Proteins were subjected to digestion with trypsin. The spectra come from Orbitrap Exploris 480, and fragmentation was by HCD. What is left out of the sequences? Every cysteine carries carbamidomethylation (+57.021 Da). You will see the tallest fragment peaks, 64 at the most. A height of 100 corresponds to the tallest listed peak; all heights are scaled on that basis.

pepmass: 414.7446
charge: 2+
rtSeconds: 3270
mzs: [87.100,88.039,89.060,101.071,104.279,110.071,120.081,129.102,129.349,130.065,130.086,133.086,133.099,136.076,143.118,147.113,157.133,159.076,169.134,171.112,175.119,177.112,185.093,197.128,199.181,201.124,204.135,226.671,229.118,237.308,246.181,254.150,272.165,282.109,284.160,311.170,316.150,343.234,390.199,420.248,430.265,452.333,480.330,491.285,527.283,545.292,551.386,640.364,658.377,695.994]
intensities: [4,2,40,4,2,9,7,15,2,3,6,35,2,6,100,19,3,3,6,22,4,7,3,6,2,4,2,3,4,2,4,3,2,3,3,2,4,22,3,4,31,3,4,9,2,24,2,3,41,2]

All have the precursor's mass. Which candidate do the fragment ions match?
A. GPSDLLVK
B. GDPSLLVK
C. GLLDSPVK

Answer: C

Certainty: firm, 99%
Labelled peaks: {"147.11": "y1 +K", "246.18": "y2 +V", "343.23": "y3 +P", "430.27": "y4 +S", "545.29": "y5 +D", "658.38": "y6 +L", "171.11": "b2 +GL", "129.10": "y1-18", "130.09": "y1-17", "527.28": "y5-18", "640.36": "y6-18", "143.12": "a2", "169.13": "int(PV-28)", "185.09": "int(SP)", "197.13": "int(PV)", "201.12": "int(LD-28)", "229.12": "int(LD)", "284.16": "int(SPV)", "316.15": "int(LDS)", "88.04": "Imm-D"}